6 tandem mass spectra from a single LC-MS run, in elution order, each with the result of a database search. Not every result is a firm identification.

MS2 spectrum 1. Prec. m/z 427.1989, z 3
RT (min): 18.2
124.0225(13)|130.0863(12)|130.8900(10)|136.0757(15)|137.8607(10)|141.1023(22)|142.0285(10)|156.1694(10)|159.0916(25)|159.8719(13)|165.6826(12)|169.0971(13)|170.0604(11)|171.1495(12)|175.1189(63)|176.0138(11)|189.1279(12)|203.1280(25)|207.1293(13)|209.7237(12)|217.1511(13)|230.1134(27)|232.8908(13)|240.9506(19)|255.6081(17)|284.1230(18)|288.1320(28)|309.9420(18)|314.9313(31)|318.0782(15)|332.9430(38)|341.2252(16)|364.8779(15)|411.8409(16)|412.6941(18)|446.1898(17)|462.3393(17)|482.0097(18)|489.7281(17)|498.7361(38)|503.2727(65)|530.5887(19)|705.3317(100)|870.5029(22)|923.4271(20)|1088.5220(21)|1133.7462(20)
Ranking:
1. PADPGHSDAAWR - 0.80
2. anything else - 0.20
Annotation:
124.0225(13) (?)|130.0863(12) (?)|130.8900(10) (?)|136.0757(15) (?)|137.8607(10) (?)|141.1023(22) (a(2))|142.0285(10) (?)|156.1694(10) (?)|159.0916(25) (Imm-W)|159.8719(13) (?)|165.6826(12) (?)|169.0971(13) (b(2))|170.0604(11) (?)|171.1495(12) (?)|175.1189(63) (y(1))|176.0138(11) (?)|189.1279(12) (?)|203.1280(25) (?)|207.1293(13) (?)|209.7237(12) (?)|217.1511(13) (?)|230.1134(27) (?)|232.8908(13) (?)|240.9506(19) (?)|255.6081(17) (?)|284.1230(18) (b(3))|288.1320(28) (b(6) 2+)|309.9420(18) (?)|314.9313(31) (?)|318.0782(15) (?)|332.9430(38) (?)|341.2252(16) (?)|364.8779(15) (?)|411.8409(16) (?)|412.6941(18) (y(7)-H2O 2+)|446.1898(17) (?)|462.3393(17) (?)|482.0097(18) (?)|489.7281(17) (y(9)-H2O 2+)|498.7361(38) (y(9) 2+)|503.2727(65) (y(4))|530.5887(19) (?)|705.3317(100) (y(6))|870.5029(22) (?)|923.4271(20) (?)|1088.5220(21) (?)|1133.7462(20) (?)

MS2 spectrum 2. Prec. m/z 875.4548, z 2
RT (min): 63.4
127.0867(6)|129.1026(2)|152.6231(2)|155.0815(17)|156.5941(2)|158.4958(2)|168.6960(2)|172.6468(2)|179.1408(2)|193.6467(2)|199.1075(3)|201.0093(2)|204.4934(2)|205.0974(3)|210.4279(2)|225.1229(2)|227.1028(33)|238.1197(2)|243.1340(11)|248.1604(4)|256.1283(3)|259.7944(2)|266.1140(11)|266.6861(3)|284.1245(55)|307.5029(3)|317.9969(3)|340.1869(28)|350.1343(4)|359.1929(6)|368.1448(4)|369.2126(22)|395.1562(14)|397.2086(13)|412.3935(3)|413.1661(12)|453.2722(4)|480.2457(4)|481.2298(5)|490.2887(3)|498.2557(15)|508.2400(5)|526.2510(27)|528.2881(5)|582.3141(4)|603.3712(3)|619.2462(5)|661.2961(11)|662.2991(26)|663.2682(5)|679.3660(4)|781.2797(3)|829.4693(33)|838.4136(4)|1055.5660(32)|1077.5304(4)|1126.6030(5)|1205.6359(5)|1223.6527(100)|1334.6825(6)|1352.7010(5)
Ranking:
1. GPELEPAPEPELIETK via the M+1 peak - 0.99
Modifications: none; From protein: YebG family protein (THSYN_03970, A0A2K8U3P5)
Annotation:
127.0867(6) (a(2))|129.1026(2) (y(1)-H2O)|152.6231(2) (?)|155.0815(17) (b(2))|156.5941(2) (?)|158.4958(2) (?)|168.6960(2) (?)|172.6468(2) (?)|179.1408(2) (?)|193.6467(2) (?)|199.1075(3) (PE-CO internal)|201.0093(2) (?)|204.4934(2) (?)|205.0974(3) (?)|210.4279(2) (?)|225.1229(2) (EL-H2O internal)|227.1028(33) (PE internal)|238.1197(2) (?)|243.1340(11) (EL internal)|248.1604(4) (y(2))|256.1283(3) (a(3))|259.7944(2) (?)|266.1140(11) (b(3)-H2O)|266.6861(3) (?)|284.1245(55) (b(3))|307.5029(3) (?)|317.9969(3) (?)|340.1869(28) (PEL internal)|350.1343(4) (?)|359.1929(6) (y(3)-H2O)|368.1448(4) (?)|369.2126(22) (a(4))|395.1562(14) (?)|397.2086(13) (b(4))|412.3935(3) (?)|413.1661(12) (?)|453.2722(4) (PELI internal)|480.2457(4) (?)|481.2298(5) (?)|490.2887(3) (y(4))|498.2557(15) (a(5))|508.2400(5) (b(5)-H2O)|526.2510(27) (b(5))|528.2881(5) (y(9) 2+)|582.3141(4) (PELIE internal)|603.3712(3) (y(5))|619.2462(5) (?)|661.2961(11) (?)|662.2991(26) (?)|663.2682(5) (?)|679.3660(4) (PEPELI internal)|781.2797(3) (?)|829.4693(33) (y(7))|838.4136(4) (?)|1055.5660(32) (y(9))|1077.5304(4) (?)|1126.6030(5) (y(10))|1205.6359(5) (y(11)-H2O)|1223.6527(100) (y(11))|1334.6825(6) (y(12)-H2O)|1352.7010(5) (y(12))

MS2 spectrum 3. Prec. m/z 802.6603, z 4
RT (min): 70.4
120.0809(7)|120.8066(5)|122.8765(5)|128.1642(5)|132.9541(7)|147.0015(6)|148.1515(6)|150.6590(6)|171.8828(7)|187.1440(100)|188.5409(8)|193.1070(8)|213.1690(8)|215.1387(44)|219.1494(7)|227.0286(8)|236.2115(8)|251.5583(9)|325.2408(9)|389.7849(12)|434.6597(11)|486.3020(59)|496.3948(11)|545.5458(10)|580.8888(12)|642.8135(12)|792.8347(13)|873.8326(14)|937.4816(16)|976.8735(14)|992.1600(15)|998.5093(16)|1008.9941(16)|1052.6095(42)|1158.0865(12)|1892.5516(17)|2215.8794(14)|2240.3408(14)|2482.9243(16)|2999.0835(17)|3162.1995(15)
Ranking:
1. TIFVYTHDSVGLGEDGPTHQPVEQIPTLR via the M+1 peak - 0.60
2. anything else - 0.40
Annotation:
120.0809(7) (Imm-F)|120.8066(5) (?)|122.8765(5) (?)|128.1642(5) (?)|132.9541(7) (?)|147.0015(6) (?)|148.1515(6) (?)|150.6590(6) (?)|171.8828(7) (?)|187.1440(100) (a(2))|188.5409(8) (?)|193.1070(8) (?)|213.1690(8) (?)|215.1387(44) (b(2))|219.1494(7) (?)|227.0286(8) (?)|236.2115(8) (?)|251.5583(9) (?)|325.2408(9) (?)|389.7849(12) (?)|434.6597(11) (?)|486.3020(59) (y(4))|496.3948(11) (?)|545.5458(10) (?)|580.8888(12) (?)|642.8135(12) (?)|792.8347(13) (?)|873.8326(14) (?)|937.4816(16) (y(17) 2+)|976.8735(14) (?)|992.1600(15) (?)|998.5093(16) (?)|1008.9941(16) (?)|1052.6095(42) (y(9))|1158.0865(12) (?)|1892.5516(17) (?)|2215.8794(14) (?)|2240.3408(14) (?)|2482.9243(16) (?)|2999.0835(17) (?)|3162.1995(15) (?)

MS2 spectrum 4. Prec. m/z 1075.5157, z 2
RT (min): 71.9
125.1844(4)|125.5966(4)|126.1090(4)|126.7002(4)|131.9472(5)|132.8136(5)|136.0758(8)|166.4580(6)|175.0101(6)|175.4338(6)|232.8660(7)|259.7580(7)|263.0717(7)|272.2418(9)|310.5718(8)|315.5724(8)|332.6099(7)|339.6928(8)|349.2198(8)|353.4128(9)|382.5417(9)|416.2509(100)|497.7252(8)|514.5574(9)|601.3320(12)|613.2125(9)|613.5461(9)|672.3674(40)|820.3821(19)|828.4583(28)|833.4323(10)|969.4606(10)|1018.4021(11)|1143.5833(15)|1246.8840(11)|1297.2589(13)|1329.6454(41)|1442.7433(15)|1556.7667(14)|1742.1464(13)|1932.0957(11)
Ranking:
1. AYDGSVNLGEWEGVAGQPATK via the M+1 peak - 0.90
Modifications: none; From protein: Sulfatase N-terminal domain-containing protein (THSYN_18015, A0A2K8UC79)
Annotation:
125.1844(4) (?)|125.5966(4) (?)|126.1090(4) (?)|126.7002(4) (?)|131.9472(5) (?)|132.8136(5) (?)|136.0758(8) (Imm-Y)|166.4580(6) (?)|175.0101(6) (?)|175.4338(6) (?)|232.8660(7) (?)|259.7580(7) (?)|263.0717(7) (?)|272.2418(9) (?)|310.5718(8) (?)|315.5724(8) (?)|332.6099(7) (?)|339.6928(8) (?)|349.2198(8) (?)|353.4128(9) (?)|382.5417(9) (?)|416.2509(100) (y(4))|497.7252(8) (?)|514.5574(9) (?)|601.3320(12) (y(6))|613.2125(9) (?)|613.5461(9) (?)|672.3674(40) (y(7))|820.3821(19) (b(8))|828.4583(28) (y(9))|833.4323(10) (?)|969.4606(10) (?)|1018.4021(11) (?)|1143.5833(15) (y(11))|1246.8840(11) (?)|1297.2589(13) (?)|1329.6454(41) (y(13))|1442.7433(15) (y(14))|1556.7667(14) (y(15))|1742.1464(13) (?)|1932.0957(11) (?)

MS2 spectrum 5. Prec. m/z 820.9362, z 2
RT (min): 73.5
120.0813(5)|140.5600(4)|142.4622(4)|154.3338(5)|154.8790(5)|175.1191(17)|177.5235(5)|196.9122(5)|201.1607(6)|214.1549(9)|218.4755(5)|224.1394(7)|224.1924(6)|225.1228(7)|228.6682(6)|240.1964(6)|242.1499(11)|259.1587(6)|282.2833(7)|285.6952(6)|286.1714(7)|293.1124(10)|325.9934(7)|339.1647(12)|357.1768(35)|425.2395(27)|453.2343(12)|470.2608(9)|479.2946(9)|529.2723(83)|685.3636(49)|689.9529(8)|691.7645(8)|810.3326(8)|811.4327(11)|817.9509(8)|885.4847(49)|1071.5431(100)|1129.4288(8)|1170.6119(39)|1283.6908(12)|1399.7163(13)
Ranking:
1. QLDLVGESLGVPAADR via the M+1 peak - 0.99
Modifications: none; From protein: Universal stress protein (THSYN_19965, A0A2K8UBP2)
Annotation:
120.0813(5) (?)|140.5600(4) (?)|142.4622(4) (?)|154.3338(5) (?)|154.8790(5) (?)|175.1191(17) (y(1))|177.5235(5) (?)|196.9122(5) (?)|201.1607(6) (?)|214.1549(9) (a(2))|218.4755(5) (?)|224.1394(7) (b(2)-H2O)|224.1924(6) (?)|225.1228(7) (b(2)-NH3)|228.6682(6) (?)|240.1964(6) (?)|242.1499(11) (b(2))|259.1587(6) (?)|282.2833(7) (?)|285.6952(6) (?)|286.1714(7) (?)|293.1124(10) (?)|325.9934(7) (?)|339.1647(12) (b(3)-H2O)|357.1768(35) (b(3))|425.2395(27) (?)|453.2343(12) (b(4)-NH3)|470.2608(9) (b(4))|479.2946(9) (?)|529.2723(83) (y(5))|685.3636(49) (y(7))|689.9529(8) (?)|691.7645(8) (?)|810.3326(8) (?)|811.4327(11) (precursor-H2O 2+)|817.9509(8) (?)|885.4847(49) (y(9))|1071.5431(100) (y(11))|1129.4288(8) (?)|1170.6119(39) (y(12))|1283.6908(12) (y(13))|1399.7163(13) (?)

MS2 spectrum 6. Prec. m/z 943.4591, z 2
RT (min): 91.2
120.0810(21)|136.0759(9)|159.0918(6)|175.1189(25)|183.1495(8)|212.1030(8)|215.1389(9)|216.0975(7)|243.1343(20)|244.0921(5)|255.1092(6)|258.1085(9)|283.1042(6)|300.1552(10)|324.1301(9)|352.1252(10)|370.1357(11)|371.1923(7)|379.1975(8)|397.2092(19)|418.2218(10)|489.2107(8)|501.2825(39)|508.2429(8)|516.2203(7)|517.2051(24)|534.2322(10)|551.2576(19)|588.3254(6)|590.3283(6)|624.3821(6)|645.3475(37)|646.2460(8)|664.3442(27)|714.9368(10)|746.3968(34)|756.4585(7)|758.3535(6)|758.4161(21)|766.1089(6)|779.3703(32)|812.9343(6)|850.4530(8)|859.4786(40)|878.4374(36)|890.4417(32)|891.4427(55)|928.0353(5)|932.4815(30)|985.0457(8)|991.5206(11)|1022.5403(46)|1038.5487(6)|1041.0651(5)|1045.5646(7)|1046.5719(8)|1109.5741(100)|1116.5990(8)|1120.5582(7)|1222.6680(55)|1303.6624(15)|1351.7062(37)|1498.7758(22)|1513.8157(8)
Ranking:
1. AGSGNFELSYLTGGLGWR via the M+1 peak - 0.80
2. AGSGN(+0.98)FELSYLTGGLGWR - 0.05
From protein: DUF4139 domain-containing protein (THSYN_13685, A0A2K8UI16)
Annotation (top candidate):
120.0810(21) (Imm-F)|136.0759(9) (Imm-Y)|159.0918(6) (Imm-W)|175.1189(25) (y(1))|183.1495(8) (?)|212.1030(8) (?)|215.1389(9) (LT internal)|216.0975(7) (b(3))|243.1343(20) (EL internal)|244.0921(5) (?)|255.1092(6) (b(4)-H2O)|258.1085(9) (?)|283.1042(6) (?)|300.1552(10) (?)|324.1301(9) (?)|352.1252(10) (?)|370.1357(11) (b(5)-NH3)|371.1923(7) (?)|379.1975(8) (?)|397.2092(19) (?)|418.2218(10) (y(3))|489.2107(8) (?)|501.2825(39) (?)|508.2429(8) (?)|516.2203(7) (b(6)-H2O)|517.2051(24) (b(6)-NH3)|534.2322(10) (b(6))|551.2576(19) (?)|588.3254(6) (y(5))|590.3283(6) (?)|624.3821(6) (?)|645.3475(37) (y(6))|646.2460(8) (b(7)-NH3)|664.3442(27) (?)|714.9368(10) (?)|746.3968(34) (y(7))|756.4585(7) (?)|758.3535(6) (b(8)-H2O)|758.4161(21) (?)|766.1089(6) (?)|779.3703(32) (?)|812.9343(6) (?)|850.4530(8) (?)|859.4786(40) (y(8))|878.4374(36) (?)|890.4417(32) (?)|891.4427(55) (?)|928.0353(5) (?)|932.4815(30) (?)|985.0457(8) (?)|991.5206(11) (?)|1022.5403(46) (y(9))|1038.5487(6) (?)|1041.0651(5) (?)|1045.5646(7) (?)|1046.5719(8) (?)|1109.5741(100) (y(10))|1116.5990(8) (?)|1120.5582(7) (?)|1222.6680(55) (y(11))|1303.6624(15) (?)|1351.7062(37) (y(12))|1498.7758(22) (y(13))|1513.8157(8) (?)

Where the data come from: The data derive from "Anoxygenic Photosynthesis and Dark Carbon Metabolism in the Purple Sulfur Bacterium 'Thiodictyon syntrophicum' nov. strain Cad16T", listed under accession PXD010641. Derived from Candidatus Thiodictyon syntrophicum str. Cad16. Conditions of this sample: strain: Cad16T; genome: GCA_002813775.1; material: cells from in situ dialysis bag culture; medium: autotrophic Pfennig's medium II; setting: Lake Cadagno chemocline, in situ. The proteins had been digested by trypsin. Fragmentation: HCD; instrument: Q Exactive.